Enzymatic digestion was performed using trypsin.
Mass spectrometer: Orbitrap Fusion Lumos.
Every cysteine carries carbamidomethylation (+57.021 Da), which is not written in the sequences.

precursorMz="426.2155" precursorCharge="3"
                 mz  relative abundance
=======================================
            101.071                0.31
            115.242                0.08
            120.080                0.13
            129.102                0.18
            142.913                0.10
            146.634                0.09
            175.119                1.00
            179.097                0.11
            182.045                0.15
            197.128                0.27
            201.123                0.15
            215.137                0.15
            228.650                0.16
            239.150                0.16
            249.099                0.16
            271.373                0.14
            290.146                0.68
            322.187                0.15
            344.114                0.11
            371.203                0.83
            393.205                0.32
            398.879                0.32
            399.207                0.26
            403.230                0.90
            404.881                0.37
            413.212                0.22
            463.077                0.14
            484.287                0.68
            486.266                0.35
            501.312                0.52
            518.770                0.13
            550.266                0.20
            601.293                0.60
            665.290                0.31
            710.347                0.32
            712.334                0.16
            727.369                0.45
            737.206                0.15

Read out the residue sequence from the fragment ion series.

Precursor neutral mass is 1275.625 Da (m/z 426.2155, charge state 3+).

y ions: C-terminus first, starting mass water plus a proton (19.018):
y1 175.119: +156.101 = R
y2 290.146: +115.027 = D
y3 403.230: +113.084 = L/I
y4 550.266: +147.036 = M(+15.99)
y5 665.290: +115.024 = D
From the end of the y ladder to the whole peptide (MH+): 611.34 = residues left unassigned

The b-ion series, read from the N-terminus, with a start of 1.007 (one proton):
b? 371.203: +370.196 = residues left unassigned
b? 484.287: +113.084 = L/I
b? 727.369: +243.082 = possibly D + Q, or E + N, or G + W (order not shown)

The complement of y 665.290 lies 128.06 from b 484.287: Q

Result: [370.196]LQDM(ox)LDR, incomplete where a mass is shown. L stands for leucine or isoleucine, which have the same mass.

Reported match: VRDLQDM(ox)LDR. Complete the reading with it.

370.196 = VRD (calculated 370.196)
The whole peptide comes to 1275.624 Da, against 1275.625 measured.

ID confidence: almost certain, 99%
Fragment annotation:
immonium Q 101.071
b2-17(2+) 120.080
y1 175.119
b2-17 239.150
y2 290.146
b3 371.203
y3 403.230
p-64(3+) 404.881
b4 484.287
y4-64 486.266
y4 550.266
y5-64 601.293
y5 665.290
b6-17 710.347
b6 727.369